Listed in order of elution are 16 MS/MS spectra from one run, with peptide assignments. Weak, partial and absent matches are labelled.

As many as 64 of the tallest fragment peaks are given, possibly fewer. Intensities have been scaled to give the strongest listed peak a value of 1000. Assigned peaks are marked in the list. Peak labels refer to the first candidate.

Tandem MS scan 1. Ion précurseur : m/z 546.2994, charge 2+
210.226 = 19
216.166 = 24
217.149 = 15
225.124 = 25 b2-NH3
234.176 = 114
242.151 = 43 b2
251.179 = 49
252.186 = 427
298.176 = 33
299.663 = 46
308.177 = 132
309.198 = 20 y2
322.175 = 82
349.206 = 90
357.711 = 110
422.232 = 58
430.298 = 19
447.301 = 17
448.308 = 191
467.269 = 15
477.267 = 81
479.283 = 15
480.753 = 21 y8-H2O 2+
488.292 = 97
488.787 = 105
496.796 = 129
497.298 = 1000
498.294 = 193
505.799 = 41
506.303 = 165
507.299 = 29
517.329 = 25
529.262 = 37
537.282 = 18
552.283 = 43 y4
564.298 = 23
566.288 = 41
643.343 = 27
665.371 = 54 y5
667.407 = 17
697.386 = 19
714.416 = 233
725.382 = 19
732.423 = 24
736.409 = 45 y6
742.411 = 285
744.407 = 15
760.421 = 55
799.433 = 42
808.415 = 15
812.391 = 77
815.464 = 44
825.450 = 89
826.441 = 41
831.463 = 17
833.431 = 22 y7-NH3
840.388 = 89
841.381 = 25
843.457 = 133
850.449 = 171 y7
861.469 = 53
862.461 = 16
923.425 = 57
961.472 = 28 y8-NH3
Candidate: LQNALNEQR[Label:13C(6)]
ID confidence: highly likely
Bond coverage: 5 of 8 | Stretches of unproven order: L1-Q2, N6-E7, Q8-R9

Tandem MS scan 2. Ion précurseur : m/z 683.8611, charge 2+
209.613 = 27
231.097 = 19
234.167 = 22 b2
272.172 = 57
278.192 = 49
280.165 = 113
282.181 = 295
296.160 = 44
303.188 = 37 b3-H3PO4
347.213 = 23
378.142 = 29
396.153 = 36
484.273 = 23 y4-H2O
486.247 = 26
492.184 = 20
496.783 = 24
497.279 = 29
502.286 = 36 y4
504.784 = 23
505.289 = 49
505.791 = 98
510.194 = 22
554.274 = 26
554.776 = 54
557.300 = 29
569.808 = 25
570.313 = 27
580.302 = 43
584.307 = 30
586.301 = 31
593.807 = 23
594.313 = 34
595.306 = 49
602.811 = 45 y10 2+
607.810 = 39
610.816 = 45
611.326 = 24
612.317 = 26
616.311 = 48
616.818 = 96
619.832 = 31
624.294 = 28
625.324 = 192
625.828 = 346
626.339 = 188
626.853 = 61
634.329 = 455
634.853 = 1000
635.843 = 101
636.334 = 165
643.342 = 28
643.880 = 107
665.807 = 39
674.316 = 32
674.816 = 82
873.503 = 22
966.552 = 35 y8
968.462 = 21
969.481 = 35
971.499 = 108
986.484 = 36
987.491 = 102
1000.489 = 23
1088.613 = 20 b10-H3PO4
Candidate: R[Label:13C(6)]AS[Phospho]HTLLPSHR[Label:13C(6)]
ID confidence: less likely
Other possibilities: R[Label:13C(6)]ASHT[Phospho]LLPSHR[Label:13C(6)] (less likely)
Same sequence; the site is what is uncertain.

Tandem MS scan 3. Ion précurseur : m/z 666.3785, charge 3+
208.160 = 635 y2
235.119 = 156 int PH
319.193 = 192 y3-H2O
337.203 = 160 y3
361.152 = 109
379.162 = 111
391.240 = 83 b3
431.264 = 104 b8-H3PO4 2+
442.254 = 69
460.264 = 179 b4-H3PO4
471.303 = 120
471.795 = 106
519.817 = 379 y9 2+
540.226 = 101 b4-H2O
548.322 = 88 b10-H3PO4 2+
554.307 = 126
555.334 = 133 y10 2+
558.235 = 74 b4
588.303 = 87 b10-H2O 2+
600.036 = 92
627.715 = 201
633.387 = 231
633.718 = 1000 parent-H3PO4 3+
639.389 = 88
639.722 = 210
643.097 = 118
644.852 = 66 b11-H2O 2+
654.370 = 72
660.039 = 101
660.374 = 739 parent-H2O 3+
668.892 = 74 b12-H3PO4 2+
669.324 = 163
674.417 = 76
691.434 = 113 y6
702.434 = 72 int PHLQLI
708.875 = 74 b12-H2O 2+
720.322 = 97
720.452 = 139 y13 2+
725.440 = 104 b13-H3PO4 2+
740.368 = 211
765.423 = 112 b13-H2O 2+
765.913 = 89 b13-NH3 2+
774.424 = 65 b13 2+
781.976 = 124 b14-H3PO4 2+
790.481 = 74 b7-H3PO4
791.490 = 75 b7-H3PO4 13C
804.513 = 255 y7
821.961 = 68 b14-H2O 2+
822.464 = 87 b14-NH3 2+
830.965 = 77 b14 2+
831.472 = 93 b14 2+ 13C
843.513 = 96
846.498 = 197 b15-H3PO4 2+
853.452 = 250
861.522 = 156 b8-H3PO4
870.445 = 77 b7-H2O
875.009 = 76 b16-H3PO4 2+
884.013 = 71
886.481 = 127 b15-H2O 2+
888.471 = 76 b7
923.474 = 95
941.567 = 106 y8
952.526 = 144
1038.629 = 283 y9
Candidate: EVR[Label:13C(6)]S[Phospho]PTK[Label:2H(4)]APHLQLIEGK[Label:2H(4)]
ID confidence: almost certain
Bond coverage: 10 of 16 | Stretches of unproven order: E1-R3, P5-K7, Q12-L13, G16-K17

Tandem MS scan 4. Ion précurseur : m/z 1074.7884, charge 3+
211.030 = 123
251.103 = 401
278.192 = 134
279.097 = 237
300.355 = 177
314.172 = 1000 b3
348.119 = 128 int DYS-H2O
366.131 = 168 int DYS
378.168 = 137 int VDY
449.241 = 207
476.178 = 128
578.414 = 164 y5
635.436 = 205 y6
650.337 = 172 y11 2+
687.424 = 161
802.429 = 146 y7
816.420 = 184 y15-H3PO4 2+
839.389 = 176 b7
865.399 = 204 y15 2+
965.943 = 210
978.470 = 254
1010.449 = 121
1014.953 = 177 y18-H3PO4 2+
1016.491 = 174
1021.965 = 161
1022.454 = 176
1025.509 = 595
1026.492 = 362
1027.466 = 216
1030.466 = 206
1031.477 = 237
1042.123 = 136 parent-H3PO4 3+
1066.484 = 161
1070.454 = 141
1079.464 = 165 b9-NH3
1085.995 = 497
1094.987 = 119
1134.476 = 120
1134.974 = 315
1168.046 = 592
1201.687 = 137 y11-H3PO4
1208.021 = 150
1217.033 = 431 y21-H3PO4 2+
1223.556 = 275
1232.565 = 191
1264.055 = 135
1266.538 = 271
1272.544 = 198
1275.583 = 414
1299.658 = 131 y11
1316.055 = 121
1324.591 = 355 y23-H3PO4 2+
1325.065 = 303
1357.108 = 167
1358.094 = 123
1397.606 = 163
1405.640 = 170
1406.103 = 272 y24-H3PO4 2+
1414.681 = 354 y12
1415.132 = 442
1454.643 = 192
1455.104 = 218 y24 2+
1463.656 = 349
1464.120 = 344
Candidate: VVDYSQFQES[Phospho]DDADEDYGR[Label:13C(6)]DS[Phospho]GPPTK[Label:2H(4)]K[Label:2H(4)]
ID confidence: highly likely
Bond coverage: 8 of 26 | Stretches of unproven order: V1-D3, Y4-F7, Q8-D12, A13-E15, Y17-D20, P23-K27

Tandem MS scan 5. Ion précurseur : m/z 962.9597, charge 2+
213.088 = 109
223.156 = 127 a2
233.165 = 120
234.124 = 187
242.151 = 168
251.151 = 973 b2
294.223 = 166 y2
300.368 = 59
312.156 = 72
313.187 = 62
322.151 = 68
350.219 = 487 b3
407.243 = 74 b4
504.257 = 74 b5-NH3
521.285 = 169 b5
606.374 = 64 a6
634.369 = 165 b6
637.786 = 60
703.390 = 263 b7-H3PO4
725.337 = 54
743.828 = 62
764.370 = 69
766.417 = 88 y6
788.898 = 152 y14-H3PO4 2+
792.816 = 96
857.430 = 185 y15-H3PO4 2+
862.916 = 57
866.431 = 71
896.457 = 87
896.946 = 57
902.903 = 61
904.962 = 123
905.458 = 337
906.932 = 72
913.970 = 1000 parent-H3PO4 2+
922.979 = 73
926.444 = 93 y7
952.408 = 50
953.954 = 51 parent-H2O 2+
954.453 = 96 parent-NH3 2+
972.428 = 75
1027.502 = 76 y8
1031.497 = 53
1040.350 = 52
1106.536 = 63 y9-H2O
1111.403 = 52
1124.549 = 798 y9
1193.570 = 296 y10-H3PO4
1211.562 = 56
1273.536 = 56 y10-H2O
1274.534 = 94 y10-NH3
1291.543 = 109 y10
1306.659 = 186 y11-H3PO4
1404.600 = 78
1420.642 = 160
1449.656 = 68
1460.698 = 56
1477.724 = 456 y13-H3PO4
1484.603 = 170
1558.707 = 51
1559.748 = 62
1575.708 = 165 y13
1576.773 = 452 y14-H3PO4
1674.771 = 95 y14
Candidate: LHVGNIS[Phospho]PTC[Carbamidomethyl]TNQELR[Label:13C(6)]
ID confidence: almost certain
Bond coverage: 10 of 15 | Stretches of unproven order: L1-H2, T11-E14, L15-R16

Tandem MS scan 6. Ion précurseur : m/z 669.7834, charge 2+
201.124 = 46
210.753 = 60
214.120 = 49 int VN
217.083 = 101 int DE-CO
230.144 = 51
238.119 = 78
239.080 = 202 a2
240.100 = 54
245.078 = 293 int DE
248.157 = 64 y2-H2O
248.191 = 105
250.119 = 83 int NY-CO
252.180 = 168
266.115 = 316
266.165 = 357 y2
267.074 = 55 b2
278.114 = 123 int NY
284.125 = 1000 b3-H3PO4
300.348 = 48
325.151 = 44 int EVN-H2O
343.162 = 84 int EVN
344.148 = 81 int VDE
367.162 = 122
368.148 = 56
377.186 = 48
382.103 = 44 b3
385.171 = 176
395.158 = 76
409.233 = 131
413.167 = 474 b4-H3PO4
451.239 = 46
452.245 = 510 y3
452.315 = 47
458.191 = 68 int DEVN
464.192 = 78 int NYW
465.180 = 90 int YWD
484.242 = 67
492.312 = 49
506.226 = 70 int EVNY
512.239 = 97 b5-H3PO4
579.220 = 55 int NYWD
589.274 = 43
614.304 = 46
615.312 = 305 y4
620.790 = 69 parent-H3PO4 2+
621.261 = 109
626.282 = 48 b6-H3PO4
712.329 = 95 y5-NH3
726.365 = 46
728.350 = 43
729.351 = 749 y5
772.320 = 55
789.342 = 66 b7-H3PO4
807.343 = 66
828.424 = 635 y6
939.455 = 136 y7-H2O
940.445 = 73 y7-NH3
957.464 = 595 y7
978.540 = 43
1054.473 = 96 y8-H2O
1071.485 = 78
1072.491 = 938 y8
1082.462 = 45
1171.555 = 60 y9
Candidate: S[Phospho]VDEVNYWDK[Label:2H(4)]
ID confidence: almost certain
Bond coverage: 8 of 9 | Stretches of unproven order: D9-K10

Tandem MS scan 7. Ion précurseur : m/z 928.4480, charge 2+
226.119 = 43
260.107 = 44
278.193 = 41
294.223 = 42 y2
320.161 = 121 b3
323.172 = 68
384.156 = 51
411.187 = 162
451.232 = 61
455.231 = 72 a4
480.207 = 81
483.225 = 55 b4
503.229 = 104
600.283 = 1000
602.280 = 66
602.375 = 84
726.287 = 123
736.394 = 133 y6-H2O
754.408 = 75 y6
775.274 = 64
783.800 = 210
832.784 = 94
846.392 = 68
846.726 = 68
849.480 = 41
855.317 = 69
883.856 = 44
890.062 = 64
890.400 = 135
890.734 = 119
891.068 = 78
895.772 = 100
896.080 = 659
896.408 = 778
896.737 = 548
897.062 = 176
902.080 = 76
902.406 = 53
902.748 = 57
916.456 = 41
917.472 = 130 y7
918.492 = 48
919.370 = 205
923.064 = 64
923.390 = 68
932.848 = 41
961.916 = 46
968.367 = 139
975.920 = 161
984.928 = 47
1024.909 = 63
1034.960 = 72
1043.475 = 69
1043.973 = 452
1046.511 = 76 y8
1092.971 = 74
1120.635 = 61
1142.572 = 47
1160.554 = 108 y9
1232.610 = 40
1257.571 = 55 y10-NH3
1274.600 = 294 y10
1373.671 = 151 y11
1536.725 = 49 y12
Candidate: VGYYVNNEYTETELR[Label:13C(6)]
ID confidence: almost certain
Bond coverage: 8 of 14 | Stretches of unproven order: V1-Y3, T10-E13, L14-R15

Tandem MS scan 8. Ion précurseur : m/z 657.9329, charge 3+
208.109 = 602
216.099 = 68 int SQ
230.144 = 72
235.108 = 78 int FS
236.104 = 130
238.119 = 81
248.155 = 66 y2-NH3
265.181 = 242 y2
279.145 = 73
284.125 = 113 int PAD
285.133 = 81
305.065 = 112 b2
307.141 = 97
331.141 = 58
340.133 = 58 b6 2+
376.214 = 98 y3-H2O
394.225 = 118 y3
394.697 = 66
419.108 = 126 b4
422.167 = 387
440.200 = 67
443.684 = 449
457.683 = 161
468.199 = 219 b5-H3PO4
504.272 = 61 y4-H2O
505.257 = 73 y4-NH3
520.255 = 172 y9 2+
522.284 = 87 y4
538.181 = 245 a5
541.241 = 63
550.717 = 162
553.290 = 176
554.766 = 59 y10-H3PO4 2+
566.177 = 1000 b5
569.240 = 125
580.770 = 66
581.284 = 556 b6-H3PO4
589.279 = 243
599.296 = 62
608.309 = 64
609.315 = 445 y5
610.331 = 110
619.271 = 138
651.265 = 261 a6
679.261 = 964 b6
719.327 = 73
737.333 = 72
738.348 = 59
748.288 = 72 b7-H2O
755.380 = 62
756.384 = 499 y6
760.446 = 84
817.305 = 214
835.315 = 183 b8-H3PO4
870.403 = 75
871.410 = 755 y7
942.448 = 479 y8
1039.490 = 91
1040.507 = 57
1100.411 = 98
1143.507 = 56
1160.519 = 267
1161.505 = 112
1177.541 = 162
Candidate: HS[Phospho]GGFLSS[Phospho]PADFSQENK[Label:2H(4)]
ID confidence: highly likely
Other possibilities: HS[Phospho]GGFLS[Phospho]SPADFSQENK[Label:2H(4)] (less likely)
Same sequence; the site is what is uncertain.
Bond coverage: 12 of 16 | Stretches of unproven order: H1-S2, S7-S8, N16-K17

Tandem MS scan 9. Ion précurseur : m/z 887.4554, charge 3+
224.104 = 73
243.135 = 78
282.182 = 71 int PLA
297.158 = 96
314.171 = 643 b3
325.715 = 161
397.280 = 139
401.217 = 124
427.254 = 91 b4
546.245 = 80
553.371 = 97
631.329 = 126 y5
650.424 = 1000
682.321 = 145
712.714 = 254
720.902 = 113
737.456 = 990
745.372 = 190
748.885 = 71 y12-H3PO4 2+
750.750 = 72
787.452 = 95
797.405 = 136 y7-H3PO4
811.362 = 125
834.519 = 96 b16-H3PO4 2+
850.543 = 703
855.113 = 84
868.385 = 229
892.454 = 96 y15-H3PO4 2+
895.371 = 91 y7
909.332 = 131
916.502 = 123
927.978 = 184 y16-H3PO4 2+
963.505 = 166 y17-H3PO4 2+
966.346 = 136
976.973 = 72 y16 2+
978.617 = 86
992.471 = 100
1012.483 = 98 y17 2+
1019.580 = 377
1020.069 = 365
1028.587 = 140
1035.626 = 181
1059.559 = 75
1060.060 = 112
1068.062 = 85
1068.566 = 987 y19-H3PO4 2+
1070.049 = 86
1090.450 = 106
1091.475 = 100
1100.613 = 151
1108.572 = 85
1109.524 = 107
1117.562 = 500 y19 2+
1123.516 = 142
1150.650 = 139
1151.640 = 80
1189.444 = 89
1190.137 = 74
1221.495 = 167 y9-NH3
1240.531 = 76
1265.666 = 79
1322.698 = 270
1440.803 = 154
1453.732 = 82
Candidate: ALELPLAASSIPR[Label:13C(6)]PR[Label:13C(6)]T[Phospho]PS[Phospho]PESHR[Label:13C(6)]
ID confidence: highly likely
Bond coverage: 6 of 22 | Stretches of unproven order: A1-E3, P5-L6, A8-T16, P17-S18, P19-R23

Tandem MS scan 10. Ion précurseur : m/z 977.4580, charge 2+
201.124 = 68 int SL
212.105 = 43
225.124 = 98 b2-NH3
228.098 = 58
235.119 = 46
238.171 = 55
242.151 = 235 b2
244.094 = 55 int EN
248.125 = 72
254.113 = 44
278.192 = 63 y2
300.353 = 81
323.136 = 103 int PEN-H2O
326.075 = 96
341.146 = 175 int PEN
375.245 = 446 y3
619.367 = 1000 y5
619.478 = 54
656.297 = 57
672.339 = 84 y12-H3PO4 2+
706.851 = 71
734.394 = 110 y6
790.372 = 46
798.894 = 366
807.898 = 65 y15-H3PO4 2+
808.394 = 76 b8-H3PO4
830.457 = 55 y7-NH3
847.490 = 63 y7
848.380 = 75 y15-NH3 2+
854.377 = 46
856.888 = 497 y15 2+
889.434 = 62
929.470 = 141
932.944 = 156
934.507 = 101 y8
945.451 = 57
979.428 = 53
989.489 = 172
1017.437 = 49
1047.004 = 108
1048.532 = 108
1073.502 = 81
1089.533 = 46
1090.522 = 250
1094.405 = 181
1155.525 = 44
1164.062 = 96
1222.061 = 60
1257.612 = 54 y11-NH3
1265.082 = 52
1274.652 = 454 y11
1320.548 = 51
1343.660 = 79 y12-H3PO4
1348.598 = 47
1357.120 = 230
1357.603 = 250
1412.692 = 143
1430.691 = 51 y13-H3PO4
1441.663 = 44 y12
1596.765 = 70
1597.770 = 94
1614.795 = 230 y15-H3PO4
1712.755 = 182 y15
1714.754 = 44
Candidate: LQPSSS[Phospho]PENSLDPFPPR[Label:13C(6)]
ID confidence: almost certain
Bond coverage: 9 of 16 | Stretches of unproven order: L1-Q2, P3-S5, P7-N9, P13-F14, P16-R17

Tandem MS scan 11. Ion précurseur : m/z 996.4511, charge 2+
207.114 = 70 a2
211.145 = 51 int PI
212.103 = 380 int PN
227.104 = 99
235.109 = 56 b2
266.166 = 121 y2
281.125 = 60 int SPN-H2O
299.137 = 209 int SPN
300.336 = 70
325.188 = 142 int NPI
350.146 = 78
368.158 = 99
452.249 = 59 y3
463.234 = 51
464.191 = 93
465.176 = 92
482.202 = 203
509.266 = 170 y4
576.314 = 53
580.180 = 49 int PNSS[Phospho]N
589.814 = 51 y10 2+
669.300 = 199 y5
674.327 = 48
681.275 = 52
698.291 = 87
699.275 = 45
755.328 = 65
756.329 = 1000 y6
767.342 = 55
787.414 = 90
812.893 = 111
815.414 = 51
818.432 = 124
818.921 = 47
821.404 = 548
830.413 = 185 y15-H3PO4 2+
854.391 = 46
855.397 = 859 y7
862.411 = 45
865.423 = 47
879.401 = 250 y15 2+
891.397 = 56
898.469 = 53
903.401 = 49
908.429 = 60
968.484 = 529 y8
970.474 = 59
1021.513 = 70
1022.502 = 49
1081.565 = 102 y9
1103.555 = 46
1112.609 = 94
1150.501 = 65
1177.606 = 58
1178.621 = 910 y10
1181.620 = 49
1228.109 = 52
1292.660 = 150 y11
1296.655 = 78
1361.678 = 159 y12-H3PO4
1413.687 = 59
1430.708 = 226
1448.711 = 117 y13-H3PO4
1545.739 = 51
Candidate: FSPNSS[Phospho]NPIIVSC[Carbamidomethyl]GWDK[Label:2H(4)]
ID confidence: more likely than not
Other possibilities: FSPNS[Phospho]SNPIIVSC[Carbamidomethyl]GWDK[Label:2H(4)] (less likely)
Same sequence; the site is what is uncertain.

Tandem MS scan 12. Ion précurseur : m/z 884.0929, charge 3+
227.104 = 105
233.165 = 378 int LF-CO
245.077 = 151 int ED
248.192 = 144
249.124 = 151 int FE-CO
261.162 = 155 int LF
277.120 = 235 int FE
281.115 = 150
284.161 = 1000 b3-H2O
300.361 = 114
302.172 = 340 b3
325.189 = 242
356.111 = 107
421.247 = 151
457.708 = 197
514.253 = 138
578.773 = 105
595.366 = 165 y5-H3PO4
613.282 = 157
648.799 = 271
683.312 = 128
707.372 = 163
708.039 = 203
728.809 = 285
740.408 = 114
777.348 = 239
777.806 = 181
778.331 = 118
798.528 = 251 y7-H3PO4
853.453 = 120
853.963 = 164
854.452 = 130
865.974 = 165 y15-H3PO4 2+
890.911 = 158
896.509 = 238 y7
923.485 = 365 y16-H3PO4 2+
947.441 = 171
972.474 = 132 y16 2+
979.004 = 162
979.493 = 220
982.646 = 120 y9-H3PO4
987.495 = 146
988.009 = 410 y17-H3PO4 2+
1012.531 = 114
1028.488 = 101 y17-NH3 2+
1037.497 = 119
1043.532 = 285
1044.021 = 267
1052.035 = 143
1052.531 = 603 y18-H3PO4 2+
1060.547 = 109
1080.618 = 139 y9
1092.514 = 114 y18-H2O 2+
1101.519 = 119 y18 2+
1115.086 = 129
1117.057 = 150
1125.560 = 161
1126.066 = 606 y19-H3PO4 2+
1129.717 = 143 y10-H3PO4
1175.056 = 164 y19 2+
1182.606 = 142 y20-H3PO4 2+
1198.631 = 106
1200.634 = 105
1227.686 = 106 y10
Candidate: TSLFEEDEEDDLFAIAK[Label:2H(4)]DS[Phospho]QK[Label:2H(4)]K[Label:2H(4)]
ID confidence: highly likely
Bond coverage: 6 of 21 | Stretches of unproven order: T1-L3, D7-L12, A14-I15, A16-K22

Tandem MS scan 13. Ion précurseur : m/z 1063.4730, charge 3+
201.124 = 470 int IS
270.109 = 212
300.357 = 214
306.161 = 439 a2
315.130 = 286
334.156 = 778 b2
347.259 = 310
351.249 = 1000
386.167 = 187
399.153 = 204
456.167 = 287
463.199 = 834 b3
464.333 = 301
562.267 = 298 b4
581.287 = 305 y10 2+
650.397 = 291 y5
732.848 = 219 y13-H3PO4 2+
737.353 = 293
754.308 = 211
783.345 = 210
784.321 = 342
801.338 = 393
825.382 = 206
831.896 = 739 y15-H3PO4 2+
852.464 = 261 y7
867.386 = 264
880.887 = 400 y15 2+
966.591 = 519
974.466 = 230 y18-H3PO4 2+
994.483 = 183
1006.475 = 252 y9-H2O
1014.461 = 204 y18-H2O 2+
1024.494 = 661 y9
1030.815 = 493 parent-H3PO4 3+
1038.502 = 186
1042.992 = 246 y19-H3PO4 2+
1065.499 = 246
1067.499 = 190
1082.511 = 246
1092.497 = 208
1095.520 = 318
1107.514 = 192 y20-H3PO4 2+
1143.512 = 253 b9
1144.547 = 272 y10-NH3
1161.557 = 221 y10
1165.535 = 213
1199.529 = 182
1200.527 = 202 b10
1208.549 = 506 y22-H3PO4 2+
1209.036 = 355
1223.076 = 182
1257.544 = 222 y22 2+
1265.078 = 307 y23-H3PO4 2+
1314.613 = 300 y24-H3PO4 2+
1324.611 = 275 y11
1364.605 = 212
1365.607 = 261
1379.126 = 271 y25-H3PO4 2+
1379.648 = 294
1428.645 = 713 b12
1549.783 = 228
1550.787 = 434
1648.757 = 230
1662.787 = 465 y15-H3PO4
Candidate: FWEVISDEHGIDPTGT[Phospho]YHGDSDLQLDR[Label:13C(6)]
ID confidence: more likely than not
Other possibilities: FWEVISDEHGIDPT[Phospho]GTYHGDSDLQLDR[Label:13C(6)] (less likely)
Same sequence; the site is what is uncertain.

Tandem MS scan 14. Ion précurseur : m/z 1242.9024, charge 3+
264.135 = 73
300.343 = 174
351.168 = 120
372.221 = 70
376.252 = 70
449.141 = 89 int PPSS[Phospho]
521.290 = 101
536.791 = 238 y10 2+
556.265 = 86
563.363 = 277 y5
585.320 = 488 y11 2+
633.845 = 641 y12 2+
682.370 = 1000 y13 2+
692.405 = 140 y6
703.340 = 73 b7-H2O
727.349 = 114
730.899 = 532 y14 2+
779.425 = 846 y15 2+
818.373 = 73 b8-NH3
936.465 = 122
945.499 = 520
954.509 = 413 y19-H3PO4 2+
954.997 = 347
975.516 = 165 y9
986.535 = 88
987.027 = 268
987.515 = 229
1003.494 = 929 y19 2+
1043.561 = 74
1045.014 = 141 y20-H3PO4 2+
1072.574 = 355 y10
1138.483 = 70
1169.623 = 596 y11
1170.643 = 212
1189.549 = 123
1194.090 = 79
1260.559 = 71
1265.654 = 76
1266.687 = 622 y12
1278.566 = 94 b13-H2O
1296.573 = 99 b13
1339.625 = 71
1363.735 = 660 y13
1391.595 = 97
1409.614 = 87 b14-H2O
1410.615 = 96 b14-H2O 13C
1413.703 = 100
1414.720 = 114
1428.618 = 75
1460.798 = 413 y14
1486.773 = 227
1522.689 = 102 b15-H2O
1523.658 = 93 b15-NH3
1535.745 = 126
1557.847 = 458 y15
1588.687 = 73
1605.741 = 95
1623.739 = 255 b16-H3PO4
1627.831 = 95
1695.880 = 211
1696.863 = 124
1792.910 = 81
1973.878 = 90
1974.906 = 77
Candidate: TLGSQSFNTSDSAMLT[Phospho]PPSS[Phospho]PPPPPPPGEEPATLR[Label:13C(6)]
ID confidence: about even
Other possibilities: TLGSQSFNTSDSAMLT[Phospho]PPS[Phospho]SPPPPPPPGEEPATLR[Label:13C(6)] (less likely)
Same sequence; the site is what is uncertain.

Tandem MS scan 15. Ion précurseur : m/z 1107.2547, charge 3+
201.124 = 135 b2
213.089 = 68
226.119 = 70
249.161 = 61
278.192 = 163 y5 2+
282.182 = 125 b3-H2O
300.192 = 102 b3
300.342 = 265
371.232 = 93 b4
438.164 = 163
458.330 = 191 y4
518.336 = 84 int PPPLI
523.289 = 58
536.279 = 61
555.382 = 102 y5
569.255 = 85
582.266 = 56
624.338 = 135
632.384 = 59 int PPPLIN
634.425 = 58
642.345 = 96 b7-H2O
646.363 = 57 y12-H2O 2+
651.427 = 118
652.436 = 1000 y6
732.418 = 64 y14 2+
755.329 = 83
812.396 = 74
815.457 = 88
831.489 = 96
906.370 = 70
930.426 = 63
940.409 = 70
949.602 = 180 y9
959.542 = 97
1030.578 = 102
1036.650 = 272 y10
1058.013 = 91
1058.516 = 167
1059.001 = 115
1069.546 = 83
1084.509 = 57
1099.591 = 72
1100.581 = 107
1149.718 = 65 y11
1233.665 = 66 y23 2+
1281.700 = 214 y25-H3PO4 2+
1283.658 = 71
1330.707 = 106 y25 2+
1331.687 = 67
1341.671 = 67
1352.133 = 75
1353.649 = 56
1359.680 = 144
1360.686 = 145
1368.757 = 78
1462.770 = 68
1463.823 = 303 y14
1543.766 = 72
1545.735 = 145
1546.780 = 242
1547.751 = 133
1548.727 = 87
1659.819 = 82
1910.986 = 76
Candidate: TVVATSTPPPLINAQQAS[Phospho]PGC[Carbamidomethyl]ISPSLPPPPLK[Label:2H(4)]
ID confidence: highly likely
Bond coverage: 12 of 31 | Stretches of unproven order: T1-V2, T5-T7, P10-S18, P19-C21, P24-L26, P29-K32

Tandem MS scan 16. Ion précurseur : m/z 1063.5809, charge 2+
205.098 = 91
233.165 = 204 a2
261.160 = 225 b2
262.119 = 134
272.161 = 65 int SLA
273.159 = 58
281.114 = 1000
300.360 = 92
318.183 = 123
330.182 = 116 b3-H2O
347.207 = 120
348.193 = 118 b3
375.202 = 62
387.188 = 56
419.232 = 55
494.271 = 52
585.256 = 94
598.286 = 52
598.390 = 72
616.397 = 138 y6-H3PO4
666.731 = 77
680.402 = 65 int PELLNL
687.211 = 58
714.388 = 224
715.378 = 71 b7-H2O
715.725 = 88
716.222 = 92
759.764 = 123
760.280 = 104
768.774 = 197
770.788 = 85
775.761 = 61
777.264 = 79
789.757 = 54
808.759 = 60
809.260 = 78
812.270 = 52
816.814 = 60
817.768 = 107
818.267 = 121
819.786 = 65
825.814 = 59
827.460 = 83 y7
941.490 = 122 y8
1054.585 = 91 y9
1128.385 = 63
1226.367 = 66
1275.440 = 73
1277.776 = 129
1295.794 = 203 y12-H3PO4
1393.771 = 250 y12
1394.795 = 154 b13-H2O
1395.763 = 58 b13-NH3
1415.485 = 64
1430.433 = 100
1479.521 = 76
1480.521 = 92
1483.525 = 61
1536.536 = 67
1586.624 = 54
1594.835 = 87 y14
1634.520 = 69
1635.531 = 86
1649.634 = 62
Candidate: FLSLASNPELLNLPSS[Phospho]VIK[Label:2H(4)]
ID confidence: about even
Other possibilities: FLSLASNPELLNLPS[Phospho]SVIK[Label:2H(4)] (about even)
Same sequence; the site is what is uncertain.

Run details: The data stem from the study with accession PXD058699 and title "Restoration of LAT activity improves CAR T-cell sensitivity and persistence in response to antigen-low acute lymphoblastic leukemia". The material is from Homo sapiens. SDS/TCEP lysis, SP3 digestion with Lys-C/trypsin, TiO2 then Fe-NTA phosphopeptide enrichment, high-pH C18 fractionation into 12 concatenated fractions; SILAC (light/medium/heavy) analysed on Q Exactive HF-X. Experimental condition: strain: Jurkat (CD22BBz CAR clone) co-incubated with NALM6; material: cells; time: 15 min co-incubation; extract: phosphopeptides (TiO2 and Fe-NTA enrichment); fraction: high pH fraction 11. Proteins were proteolysed with trypsin. Acquired on Q Exactive HF-X with HCD.